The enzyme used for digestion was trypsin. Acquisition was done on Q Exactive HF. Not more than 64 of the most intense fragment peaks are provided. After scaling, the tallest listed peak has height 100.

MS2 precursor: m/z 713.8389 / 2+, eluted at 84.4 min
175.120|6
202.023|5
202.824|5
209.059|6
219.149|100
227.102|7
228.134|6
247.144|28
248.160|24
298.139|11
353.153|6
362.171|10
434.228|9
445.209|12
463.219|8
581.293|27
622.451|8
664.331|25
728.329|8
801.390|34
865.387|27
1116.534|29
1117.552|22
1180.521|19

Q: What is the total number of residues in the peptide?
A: 12 residues in total.

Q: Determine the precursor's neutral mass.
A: 1425.663 Da, calculated as (m/z − 1.00728) × 2.

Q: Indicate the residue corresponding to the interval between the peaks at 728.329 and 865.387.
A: The gap comes to 137.058. The residue that fits is histidine (H), residue mass 137.059.

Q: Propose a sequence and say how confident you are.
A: FVDTVHM[Oxidation]FGETK
Confidence: almost certain

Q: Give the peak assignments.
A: 219.15 is a2 | 801.39 is y7-CH4SO | 1116.53 is y10-CH4SO | 247.14 is b2 | 865.39 is y7 | 581.29 is y5 | 664.33 is y6-CH4SO | 248.16 is y2 | 1180.52 is y10 | 445.21 is b4-H2O | 362.17 is b3 | 434.23 is y4 | 728.33 is y6 | 463.22 is b4